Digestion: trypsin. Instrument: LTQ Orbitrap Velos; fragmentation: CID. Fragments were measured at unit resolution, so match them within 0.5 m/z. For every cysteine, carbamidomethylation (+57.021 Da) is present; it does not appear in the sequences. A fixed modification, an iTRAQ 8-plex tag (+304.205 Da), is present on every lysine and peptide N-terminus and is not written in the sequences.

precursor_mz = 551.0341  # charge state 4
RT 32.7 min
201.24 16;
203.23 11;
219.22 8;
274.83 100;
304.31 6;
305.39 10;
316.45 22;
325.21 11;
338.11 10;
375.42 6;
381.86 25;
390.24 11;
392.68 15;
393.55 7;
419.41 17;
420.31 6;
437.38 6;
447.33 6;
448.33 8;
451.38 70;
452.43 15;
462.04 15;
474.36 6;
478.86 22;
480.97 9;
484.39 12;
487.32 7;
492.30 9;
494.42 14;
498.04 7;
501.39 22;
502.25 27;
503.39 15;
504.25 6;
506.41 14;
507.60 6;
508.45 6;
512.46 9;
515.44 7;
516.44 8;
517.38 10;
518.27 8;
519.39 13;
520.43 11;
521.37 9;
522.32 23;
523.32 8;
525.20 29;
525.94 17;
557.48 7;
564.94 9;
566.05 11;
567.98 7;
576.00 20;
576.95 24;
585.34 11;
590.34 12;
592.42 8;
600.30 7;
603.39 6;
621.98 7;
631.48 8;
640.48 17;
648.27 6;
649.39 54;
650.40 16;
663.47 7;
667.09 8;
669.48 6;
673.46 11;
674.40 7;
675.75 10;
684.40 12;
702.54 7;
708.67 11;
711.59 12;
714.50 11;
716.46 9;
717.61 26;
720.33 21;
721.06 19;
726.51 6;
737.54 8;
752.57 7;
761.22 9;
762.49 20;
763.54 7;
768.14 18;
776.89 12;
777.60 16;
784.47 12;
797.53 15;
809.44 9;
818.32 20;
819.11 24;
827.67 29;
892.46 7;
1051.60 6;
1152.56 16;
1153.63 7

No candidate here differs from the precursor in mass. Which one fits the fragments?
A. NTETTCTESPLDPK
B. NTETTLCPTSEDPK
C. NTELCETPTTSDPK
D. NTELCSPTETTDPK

Select C (NTELCETPTTSDPK). Count of matched b and y ions: 11 for A, 9 for B, 15 for C and 11 for D.

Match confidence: 99%
Fragment ions: y1 451.38, y2^2 274.83, y3 663.47, y7^2 525.20, y8^2 576.00, y9^2 640.48, y10^2 720.33, y11^2 776.89, b1 419.41, b3 649.39, b4 762.49, b6 1051.60, b7 1152.56, b7^2 576.95, b10^2 726.51, b12^2 827.67, b2-18 502.25, a2 492.30, b3-18 or y9-18^2 631.48, b1 M+1 420.31, y1 M+1 452.43, b3 M+1 650.40, b4 M+1 763.54, b7 M+1 1153.63